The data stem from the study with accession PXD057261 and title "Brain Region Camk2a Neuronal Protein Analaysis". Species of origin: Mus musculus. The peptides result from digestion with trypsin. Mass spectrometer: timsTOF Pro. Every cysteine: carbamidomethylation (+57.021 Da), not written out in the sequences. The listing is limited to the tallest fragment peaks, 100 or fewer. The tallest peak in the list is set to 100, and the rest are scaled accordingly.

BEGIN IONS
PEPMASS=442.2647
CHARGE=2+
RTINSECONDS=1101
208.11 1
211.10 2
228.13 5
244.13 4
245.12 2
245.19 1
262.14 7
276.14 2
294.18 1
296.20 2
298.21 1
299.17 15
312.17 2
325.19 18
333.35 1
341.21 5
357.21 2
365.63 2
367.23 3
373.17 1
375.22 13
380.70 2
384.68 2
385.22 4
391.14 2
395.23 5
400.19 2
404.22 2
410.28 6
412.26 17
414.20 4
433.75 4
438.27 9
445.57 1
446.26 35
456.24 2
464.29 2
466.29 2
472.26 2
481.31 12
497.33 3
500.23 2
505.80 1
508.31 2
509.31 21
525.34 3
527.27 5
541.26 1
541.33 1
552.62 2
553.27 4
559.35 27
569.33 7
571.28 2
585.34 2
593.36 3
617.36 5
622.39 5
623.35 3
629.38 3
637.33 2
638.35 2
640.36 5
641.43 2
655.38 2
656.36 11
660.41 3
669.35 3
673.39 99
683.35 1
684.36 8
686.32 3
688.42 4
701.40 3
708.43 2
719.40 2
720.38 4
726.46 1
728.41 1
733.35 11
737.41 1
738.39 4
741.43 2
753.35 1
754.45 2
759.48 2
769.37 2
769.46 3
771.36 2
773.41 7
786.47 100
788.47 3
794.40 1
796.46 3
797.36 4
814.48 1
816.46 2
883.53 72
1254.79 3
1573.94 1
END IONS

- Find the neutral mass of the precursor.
  Computed: 882.515 Da. Method: (m/z − 1.00728) × 2.

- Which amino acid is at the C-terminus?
  K, lysine.

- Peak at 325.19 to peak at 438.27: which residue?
  It works out to 113.08, which fits leucine or isoleucine (L/I) (residue mass 113.08).

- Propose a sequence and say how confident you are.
  PLNIAIDK, probability 99%

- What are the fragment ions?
  m/z 228.13: LN internal
m/z 244.13: y2-H2O
m/z 262.14: y2
m/z 298.21: IAI internal
m/z 299.17: NIA internal
m/z 325.19: b3
m/z 375.22: y3
m/z 385.22: y7-NH3(2+)
m/z 410.28: a4
m/z 412.26: LNIA internal
m/z 433.75: p-NH3(2+)
m/z 438.27: b4
m/z 446.26: y4
m/z 481.31: a5
m/z 509.31: b5
m/z 541.33: y5-H2O
m/z 559.35: y5
m/z 622.39: b6
m/z 655.38: y6-H2O
m/z 656.36: y6-NH3
m/z 673.39: y6
m/z 719.40: b7-H2O
m/z 737.41: b7
m/z 769.46: y7-NH3
m/z 786.47: y7
m/z 883.53: p

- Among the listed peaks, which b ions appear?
  b3, b4, b5, b6 and b7.

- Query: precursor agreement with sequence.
  Taking 442.2660 as the calculated m/z, the error equals -3.0 ppm.

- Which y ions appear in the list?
  y2, y3, y4, y5, y6 and y7.